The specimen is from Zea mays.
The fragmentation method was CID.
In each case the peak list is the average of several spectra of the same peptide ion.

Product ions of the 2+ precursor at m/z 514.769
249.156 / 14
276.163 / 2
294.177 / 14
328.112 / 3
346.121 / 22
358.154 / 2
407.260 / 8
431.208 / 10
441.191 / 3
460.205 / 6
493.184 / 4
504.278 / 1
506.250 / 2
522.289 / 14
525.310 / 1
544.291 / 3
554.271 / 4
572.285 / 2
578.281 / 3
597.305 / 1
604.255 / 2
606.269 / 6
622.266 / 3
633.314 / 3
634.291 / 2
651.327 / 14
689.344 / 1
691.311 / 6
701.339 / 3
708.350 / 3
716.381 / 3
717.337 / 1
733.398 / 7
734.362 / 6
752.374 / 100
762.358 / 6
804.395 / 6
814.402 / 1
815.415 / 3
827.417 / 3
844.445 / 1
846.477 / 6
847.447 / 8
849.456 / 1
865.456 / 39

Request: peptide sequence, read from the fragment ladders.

The precursor at m/z 514.769, charge 2+, has a neutral mass of 1027.523 Da.

y fragments, read from the C-terminus, starting with one water and one proton (19.018):
y2 294.177: +275.159 = perhaps F + K (order unknown)
y3 407.260: +113.083 = L/I
y4 522.289: +115.029 = D
y5 651.327: +129.038 = E
y6 752.374: +101.047 = T
y7 865.456: +113.082 = L/I
Gap from the last y ion to MH+: 163.07 = Y

From these steps alone: YLTEDL[gap 275.159]. L stands for leucine or isoleucine, which have the same mass.

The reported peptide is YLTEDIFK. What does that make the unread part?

FK accounts for the 275.159 gap (calc. 275.163).
The peptide's calculated mass is 1027.523 Da.

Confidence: firm, 99%
Fragment ions:
| m/z | ion |
|---|---|
| 294.177 | y2 |
| 407.260 | y3 |
| 522.289 | y4 |
| 651.327 | y5 |
| 752.374 | y6 |
| 865.456 | y7 |
| 622.266 | b5 |
| 276.163 | y2-H2O |
| 504.278 | y4-H2O |
| 633.314 | y5-H2O |
| 734.362 | y6-H2O |
| 847.447 | y7-H2O |
| 604.255 | b5-H2O |
| 717.337 | b6-H2O |
| 249.156 | a2 |
| 506.250 | parent-NH3²⁺ |
| 328.112 | int(TED-H2O) |
| 346.121 | int(TED) |
| 358.154 | int(EDI) |